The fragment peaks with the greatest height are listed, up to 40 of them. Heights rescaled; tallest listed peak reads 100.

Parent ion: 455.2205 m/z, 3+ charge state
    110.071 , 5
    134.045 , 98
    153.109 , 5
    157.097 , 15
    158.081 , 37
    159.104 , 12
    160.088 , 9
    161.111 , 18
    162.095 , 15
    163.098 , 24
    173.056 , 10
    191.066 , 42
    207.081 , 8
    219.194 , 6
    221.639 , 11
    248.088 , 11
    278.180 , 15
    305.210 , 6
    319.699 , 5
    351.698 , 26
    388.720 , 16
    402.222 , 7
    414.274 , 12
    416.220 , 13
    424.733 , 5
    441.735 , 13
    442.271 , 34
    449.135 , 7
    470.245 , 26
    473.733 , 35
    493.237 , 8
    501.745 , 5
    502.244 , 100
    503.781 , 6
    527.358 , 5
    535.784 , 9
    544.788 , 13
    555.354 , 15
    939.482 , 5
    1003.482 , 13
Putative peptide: (itraq8)-HLM(ox)EDGLGGD
Certainty: 99%
Could also be: n/a
Mods: an iTRAQ 8-plex tag on the N-terminus and oxidation on M3
Calculated mass: 1362.6392 Da
Precursor mass error: +0.3 ppm
Explained intensity: 65%
From protein: Iron starvation induced protein (ISIP1, B7GA90)
Order not shown by the fragments: none
Identified fragments: 110.071 [immonium H]; 134.045 [y(1)]; 173.056 [y(2)-H2O]; 191.066 [y(2)]; 221.639 [b(1)++]; 248.088 [y(3)]; 278.180 [b(2)++]; 305.210 [tag ion]; 351.698 [b(3)++]; 414.274 [a(1)]; 416.220 [b(4)++]; 442.271 [b(1)]; 449.135 [internal M(ox)EDG]; 473.733 [b(5)++]; 493.237 [b(6)-H2O++]; 502.244 [b(6)++]; 527.358 [a(2)]; 555.354 [b(2)]; 939.482 [b(6)-CH4SO]; 1003.482 [b(6)]

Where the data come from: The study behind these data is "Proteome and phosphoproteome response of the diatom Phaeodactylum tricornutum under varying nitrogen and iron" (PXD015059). Sample origin: Phaeodactylum tricornutum. Recorded for this sample: material: cells. Cleavage enzyme: trypsin. Note that the instrument was LTQ Orbitrap Velos.